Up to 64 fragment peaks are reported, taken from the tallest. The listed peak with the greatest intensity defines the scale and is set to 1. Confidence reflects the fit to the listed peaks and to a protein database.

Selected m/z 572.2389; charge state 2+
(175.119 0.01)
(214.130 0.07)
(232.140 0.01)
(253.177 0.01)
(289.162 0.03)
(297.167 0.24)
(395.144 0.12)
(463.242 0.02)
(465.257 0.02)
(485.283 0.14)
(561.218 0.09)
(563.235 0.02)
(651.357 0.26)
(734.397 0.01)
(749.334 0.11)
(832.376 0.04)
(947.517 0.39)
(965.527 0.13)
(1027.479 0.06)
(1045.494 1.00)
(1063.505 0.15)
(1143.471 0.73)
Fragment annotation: y1 (175.119); b2 (214.130); y2 (232.140); y3 (289.162); b3-H3PO4 (297.167); b3 (395.144); y5 (485.283); b5-H3PO4 (561.218); p-H2O 2+ (563.235); y7-H3PO4 (651.357); y7 (749.334); y8-H3PO4 (832.376); p (1143.471)
Top hit: RGT[+79.9663]PS[+79.9663]PVGGR (high, 99%)
Monoisotopic mass: 1142.4635 Da
Source protein: PLAT domain-containing protein (A0A913XSV4)
Position in protein: 162-171
Organism: Exaiptasia diaphana
Observed mass: 1142.463 Da
Stretches of unproven order: R1-G2, P4-S5, P6-V7

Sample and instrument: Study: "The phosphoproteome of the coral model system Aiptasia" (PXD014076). In terms of species, the sample is from Exaiptasia diaphana. Urea lysis, FASP trypsin/Lys-C digestion, high pH reversed-phase fractionation, TiO2 phosphopeptide enrichment, nanoLC on C18 with Q Exactive HF (DDA) or Orbitrap Fusion Lumos (DIA). Sample conditions: material: whole anemones; extract: TiO2 phosphopeptide enrichment after high pH fractionation. Protein digestion was performed with trypsin. Charge deconvolution was applied to those fragments whose charge was readable.